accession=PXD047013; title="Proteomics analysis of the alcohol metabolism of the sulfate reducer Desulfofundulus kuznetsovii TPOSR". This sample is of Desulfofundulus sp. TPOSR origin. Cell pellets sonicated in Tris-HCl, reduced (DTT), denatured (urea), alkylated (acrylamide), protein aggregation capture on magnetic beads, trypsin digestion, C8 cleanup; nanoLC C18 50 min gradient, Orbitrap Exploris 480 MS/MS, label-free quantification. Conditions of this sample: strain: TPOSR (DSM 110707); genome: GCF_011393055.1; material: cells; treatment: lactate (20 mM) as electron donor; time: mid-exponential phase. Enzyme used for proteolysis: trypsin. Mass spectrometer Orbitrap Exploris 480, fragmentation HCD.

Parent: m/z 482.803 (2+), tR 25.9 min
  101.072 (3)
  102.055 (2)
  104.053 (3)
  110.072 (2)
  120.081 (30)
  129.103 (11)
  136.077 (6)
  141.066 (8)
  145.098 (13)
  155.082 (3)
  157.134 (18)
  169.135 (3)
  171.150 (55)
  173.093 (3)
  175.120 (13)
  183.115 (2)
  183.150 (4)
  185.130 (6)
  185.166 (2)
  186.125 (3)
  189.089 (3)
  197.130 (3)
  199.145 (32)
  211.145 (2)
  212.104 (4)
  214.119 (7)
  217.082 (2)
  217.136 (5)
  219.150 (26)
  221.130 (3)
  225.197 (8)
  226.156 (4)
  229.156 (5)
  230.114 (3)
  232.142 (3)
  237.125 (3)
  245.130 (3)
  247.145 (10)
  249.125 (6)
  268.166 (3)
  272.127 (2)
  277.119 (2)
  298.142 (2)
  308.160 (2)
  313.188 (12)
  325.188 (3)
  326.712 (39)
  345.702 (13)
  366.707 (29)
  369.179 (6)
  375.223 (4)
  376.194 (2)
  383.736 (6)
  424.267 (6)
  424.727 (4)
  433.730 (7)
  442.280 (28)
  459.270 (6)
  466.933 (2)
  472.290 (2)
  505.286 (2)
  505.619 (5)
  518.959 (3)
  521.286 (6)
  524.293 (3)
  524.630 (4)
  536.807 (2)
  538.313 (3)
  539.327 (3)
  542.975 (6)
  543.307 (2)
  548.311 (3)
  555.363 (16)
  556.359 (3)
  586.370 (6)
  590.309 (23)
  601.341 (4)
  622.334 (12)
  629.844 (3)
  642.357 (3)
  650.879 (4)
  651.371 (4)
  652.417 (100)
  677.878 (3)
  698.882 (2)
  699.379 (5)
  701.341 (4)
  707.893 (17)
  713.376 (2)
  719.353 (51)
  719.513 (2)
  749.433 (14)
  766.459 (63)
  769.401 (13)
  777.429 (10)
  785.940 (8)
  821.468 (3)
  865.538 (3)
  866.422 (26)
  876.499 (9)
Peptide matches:
1) VVNPLGRPL, 0.99
PTMs: none
Chemical formula: C44H77N13O11
Calculated mass: 963.5866 Da
Backbone bonds with an ion: 6 of 8
Neutral mass: 963.591 Da
Termini: one end was not made by the enzyme
Residues whose order the peaks leave open: G6-R7, P8-L9
Matched peaks: 171.150 = a2+, 199.145 = b2+, 211.145 = y2-H2O+, 229.156 = y2+, 268.166 = PLG internal, 313.188 = b3+, 325.188 = NPL internal, 326.712 = y6++, 375.223 = y7-NH3++, 383.736 = y7++, 424.267 = y4-H2O+, 442.280 = y4+, 555.363 = y5+, 652.417 = y6+, 749.433 = y7-NH3+, 766.459 = y7+, 865.538 = y8+